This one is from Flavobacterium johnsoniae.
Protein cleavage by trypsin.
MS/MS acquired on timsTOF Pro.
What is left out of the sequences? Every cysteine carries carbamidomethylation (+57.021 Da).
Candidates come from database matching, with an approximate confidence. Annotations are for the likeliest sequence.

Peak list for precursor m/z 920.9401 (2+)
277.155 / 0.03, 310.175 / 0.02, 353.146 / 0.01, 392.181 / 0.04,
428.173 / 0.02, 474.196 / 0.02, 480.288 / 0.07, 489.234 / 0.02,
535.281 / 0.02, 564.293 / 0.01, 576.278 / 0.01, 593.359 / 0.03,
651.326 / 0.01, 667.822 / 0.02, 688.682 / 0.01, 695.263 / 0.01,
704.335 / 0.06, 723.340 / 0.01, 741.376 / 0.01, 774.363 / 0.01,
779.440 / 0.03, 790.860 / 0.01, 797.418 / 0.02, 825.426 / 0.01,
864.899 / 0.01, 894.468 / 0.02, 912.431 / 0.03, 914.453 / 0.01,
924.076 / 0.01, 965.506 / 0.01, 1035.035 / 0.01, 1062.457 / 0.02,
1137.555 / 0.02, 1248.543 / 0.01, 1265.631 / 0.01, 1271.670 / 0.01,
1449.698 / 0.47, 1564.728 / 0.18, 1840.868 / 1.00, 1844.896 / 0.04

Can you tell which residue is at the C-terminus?
Lysine, K.

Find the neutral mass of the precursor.
It is 1839.866 Da, since (m/z − 1.00728) × 2 gives that value.

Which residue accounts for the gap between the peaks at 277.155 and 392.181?
Taking the difference yields 115.026, in agreement with aspartate (D), residue mass 115.027.

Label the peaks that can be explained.
  277.155 b2
  310.175 y2
  392.181 b3
  480.288 y4
  489.234 b4
  593.359 y5
  667.822 y12-H2O++
  704.335 b6
  774.363 y14-NH3++
  779.440 y6
  894.468 y7
  912.431 prec-NH3++
  965.506 y8
  1137.555 y10
  1265.631 y11
  1449.698 y13
  1564.728 y14
  1840.868 prec

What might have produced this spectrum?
{"IYDPSQGDADWIGLYK": "99%"}

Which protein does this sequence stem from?
RagB/SusD domain protein (Fjoh_3944, A5FCW3), residues 89 to 104.